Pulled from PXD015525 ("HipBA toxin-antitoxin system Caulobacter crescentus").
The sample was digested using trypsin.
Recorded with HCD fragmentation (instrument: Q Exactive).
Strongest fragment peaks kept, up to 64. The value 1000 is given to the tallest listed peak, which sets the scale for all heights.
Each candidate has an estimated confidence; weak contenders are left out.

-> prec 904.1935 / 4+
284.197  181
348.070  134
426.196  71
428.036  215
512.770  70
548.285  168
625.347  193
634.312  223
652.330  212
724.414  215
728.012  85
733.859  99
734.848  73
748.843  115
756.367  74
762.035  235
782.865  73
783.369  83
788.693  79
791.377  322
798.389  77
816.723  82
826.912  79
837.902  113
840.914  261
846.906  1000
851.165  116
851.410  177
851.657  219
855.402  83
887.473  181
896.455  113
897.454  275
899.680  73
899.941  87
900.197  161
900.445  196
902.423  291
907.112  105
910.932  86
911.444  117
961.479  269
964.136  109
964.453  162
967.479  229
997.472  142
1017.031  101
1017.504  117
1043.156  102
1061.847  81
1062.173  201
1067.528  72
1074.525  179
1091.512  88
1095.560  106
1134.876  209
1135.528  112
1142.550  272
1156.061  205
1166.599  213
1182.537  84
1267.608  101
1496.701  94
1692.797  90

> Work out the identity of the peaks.
b3 = 284.197; int. PVGGD = 426.196; y10^2 = 512.770; y11^2 = 548.285; b6 = 625.347; y13^2 = 634.312; b13^2 = 652.330; b7 = 724.414; b14^2 = 733.859; y16^2 = 748.843; b15-17^2 = 782.865; b15-17^2+i = 783.369; b15^2 = 791.377; y17^2 = 798.389; y24^3 = 816.723; y18-18^2 = 837.902; b16^2 = 840.914; y18^2 = 846.906; y9 = 887.473; b9 = 896.455; b17^2 = 897.454; precursor-18^4 = 899.680; precursor-17^4 = 899.941; precursor-17^4+i = 900.197; precursor-17^4+2i = 900.445; y19-17^2 = 902.423; y19^2 = 910.932; b18^2 = 961.479; y29^3 = 964.136; y20^2 = 967.479; y21^2 = 1017.031; y32^3 = 1061.847; y32^3+i = 1062.173; b11 = 1067.528; y22^2 = 1074.525; y11 = 1095.560; y23^2 = 1156.061; b12 = 1166.599; y13 = 1267.608; y16 = 1496.701; y18 = 1692.797

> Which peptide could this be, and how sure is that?
IVAFGHVGDGNVHYDVLQPVGGDGDAHGAQREAGAK (99%)

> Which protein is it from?
FAD/FMN-containing dehydrogenase (CCNA_03500, A0A0H3CD86), residues 376 to 411.